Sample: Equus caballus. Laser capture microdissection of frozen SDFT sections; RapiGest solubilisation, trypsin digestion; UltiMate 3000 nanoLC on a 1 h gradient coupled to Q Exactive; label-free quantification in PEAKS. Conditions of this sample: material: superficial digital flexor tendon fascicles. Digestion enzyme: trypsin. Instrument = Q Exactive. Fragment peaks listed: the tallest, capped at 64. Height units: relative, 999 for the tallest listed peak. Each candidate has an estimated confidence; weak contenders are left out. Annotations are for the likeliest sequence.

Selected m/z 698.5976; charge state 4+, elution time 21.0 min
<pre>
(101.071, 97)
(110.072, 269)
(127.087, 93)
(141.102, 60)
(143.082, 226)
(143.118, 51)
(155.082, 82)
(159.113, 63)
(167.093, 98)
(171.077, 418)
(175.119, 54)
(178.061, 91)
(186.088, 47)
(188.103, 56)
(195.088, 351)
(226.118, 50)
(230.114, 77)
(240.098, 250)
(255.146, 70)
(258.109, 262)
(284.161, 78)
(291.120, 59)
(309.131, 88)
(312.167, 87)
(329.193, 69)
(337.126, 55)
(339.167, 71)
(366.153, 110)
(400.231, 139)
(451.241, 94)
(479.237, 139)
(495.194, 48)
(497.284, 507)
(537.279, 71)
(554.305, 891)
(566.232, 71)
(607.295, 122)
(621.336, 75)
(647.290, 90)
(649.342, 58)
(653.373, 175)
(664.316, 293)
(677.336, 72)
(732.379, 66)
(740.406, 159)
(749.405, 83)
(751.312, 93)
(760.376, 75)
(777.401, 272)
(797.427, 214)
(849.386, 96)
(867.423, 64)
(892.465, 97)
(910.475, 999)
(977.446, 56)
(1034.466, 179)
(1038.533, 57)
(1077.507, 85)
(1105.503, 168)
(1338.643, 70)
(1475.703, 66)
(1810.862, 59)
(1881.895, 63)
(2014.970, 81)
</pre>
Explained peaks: 101.071 [imm. Q], 110.072 [imm. H], 127.087 [internal-GP-CO], 143.082 [internal-P[Oxidation]G-CO], 155.082 [internal-GP], 167.093 [a2], 171.077 [internal-P[Oxidation]G], 175.119 [y1], 186.088 [internal-QG], 195.088 [b2], 226.118 [internal-GPA], 240.098 [internal-P[Oxidation]GS-H2O], 255.146 [y2-NH3], 258.109 [internal-P[Oxidation]GS], 284.161 [internal-GLP[Oxidation]], 291.120 [b3-H2O], 309.131 [b3], 312.167 [y3-NH3], 329.193 [y3], 366.153 [b4], 400.231 [y4], 451.241 [a5], 479.237 [b5], 497.284 [y5], 537.279 [y6-NH3], 554.305 [y6], 607.295 [b6], 647.290 [b7-NH3], 653.373 [y7], 664.316 [b7], 740.406 [y8], 749.405 [a8], 760.376 [b8-NH3], 777.401 [b8], 797.427 [y9], 892.465 [y10-H2O], 910.475 [y10], 1038.533 [y12], 1338.643 [y15], 1475.703 [y16], 1810.862 [b19], 1881.895 [b20], 2014.970 [y22]
Putative peptide: GHNGLQGLP[Oxidation]GLAGQHGDQGAP[Oxidation]GSVGPAGPR
Match confidence: leaning, 70%